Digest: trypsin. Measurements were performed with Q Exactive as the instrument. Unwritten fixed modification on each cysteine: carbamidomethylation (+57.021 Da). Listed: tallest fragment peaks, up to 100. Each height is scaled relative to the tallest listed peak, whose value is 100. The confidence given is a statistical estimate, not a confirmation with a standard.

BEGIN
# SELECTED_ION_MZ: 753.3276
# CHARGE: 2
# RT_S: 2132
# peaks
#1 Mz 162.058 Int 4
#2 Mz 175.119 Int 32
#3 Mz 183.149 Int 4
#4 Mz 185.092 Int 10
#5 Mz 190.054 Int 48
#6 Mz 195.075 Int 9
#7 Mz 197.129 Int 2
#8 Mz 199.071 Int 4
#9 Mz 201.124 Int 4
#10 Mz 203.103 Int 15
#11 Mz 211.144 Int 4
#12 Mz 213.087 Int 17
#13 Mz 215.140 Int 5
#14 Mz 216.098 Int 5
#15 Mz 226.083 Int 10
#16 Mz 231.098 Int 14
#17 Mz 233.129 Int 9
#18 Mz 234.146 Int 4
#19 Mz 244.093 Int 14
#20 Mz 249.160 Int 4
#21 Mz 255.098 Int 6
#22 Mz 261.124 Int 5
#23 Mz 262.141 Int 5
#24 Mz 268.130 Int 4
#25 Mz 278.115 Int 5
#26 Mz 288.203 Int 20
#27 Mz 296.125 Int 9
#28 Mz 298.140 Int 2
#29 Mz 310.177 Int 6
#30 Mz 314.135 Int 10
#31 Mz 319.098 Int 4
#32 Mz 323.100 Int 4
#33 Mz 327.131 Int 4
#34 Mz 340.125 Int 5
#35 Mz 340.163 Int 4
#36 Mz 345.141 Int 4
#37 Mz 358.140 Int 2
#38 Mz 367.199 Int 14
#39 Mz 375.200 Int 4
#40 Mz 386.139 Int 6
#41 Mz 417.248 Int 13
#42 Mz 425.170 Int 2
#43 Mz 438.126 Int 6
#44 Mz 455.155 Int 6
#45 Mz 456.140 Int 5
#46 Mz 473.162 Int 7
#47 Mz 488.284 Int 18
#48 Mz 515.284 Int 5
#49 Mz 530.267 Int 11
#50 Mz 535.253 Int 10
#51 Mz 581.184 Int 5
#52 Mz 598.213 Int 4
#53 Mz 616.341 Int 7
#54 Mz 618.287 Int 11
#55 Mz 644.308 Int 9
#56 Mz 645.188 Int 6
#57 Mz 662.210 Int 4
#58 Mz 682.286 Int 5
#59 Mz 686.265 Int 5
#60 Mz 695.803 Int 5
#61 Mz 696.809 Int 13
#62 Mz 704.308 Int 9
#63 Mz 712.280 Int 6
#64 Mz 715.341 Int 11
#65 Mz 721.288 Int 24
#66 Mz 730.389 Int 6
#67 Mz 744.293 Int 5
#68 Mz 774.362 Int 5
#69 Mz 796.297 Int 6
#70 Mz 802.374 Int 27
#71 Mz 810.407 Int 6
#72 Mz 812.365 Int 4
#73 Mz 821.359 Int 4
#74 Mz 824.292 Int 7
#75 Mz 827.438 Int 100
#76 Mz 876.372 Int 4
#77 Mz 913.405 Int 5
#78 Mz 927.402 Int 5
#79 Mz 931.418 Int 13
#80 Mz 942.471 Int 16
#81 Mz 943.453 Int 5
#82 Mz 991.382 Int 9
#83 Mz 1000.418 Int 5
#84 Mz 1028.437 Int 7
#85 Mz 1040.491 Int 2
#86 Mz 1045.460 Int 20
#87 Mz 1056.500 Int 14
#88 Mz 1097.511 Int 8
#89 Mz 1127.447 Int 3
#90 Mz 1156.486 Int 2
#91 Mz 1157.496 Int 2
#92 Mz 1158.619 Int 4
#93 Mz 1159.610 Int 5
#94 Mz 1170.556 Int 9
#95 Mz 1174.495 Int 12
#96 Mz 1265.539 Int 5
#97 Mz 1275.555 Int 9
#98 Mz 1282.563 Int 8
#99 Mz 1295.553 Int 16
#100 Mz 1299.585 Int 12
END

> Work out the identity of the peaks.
{"310.177": "y2 +YK", "367.199": "y3 +G", "530.267": "y4 +Y", "644.308": "y5 +N", "715.341": "y6 +A", "802.374": "y7 +S", "931.418": "y8 +E", "1045.460": "y9 +N", "1174.495": "y10 +E", "1275.555": "y11 +T", "231.098": "b2 +ET", "913.405": "y8-H2O", "1028.437": "y9-NH3", "1156.486": "y10-H2O", "213.087": "b2-H2O", "314.135": "b3-H2O", "686.265": "b6-H2O", "203.103": "a2", "327.131": "internal-TEN-H2O", "345.141": "internal-TEN", "1157.496": "y10-H2O+i"}

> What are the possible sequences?
ETTENESANYGYK (high, 99%)

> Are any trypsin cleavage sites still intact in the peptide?
Zero missed sites.